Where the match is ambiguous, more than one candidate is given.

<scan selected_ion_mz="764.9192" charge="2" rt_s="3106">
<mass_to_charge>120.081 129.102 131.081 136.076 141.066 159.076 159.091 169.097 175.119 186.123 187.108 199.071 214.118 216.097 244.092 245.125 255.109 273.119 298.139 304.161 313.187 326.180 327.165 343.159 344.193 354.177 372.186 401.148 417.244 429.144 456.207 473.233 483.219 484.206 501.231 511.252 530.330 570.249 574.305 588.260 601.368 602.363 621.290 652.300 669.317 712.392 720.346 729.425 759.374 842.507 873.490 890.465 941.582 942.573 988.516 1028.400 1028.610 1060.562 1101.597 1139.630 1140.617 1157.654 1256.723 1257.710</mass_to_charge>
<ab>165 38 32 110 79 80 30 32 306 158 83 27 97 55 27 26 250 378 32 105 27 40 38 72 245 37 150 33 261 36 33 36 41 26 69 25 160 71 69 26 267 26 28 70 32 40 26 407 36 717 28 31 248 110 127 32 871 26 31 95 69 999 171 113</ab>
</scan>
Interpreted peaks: 175.12 = y1, 304.16 = y2, 417.24 = y3, 530.33 = y4, 601.37 = y5, 729.43 = y6, 842.51 = y7, 941.58 = y8, 1028.61 = y9, 1157.65 = y10, 1256.72 = y11, 159.08 = b2, 273.12 = b3, 372.19 = b4, 501.23 = b5, 588.26 = b6, 712.39 = y6-NH3, 1139.63 = y10-H2O, 1140.62 = y10-NH3, 141.07 = b2-H2O, 255.11 = b3-H2O, 354.18 = b4-H2O, 483.22 = b5-H2O, 484.21 = b5-NH3, 570.25 = b6-H2O, 669.32 = b7-H2O, 131.08 = a2, 245.13 = a3, 344.19 = a4, 473.23 = a5, 169.10 = int SV-H2O, 186.12 = int NV-CO, 187.11 = int SV, 214.12 = int NV, 216.10 = int TN, 313.19 = int LQA, 343.16 = int NVE
Sequence: GTNVESVLQAIIER (near certain)
Modified residues: none | Monoisotopic mass: 1527.8257 Da | Mass error: -1.2 ppm | Explained intensity: 83% | Cleavages seen: 12 of 13

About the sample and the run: Sample organism: Homo sapiens. Fragmented using HCD.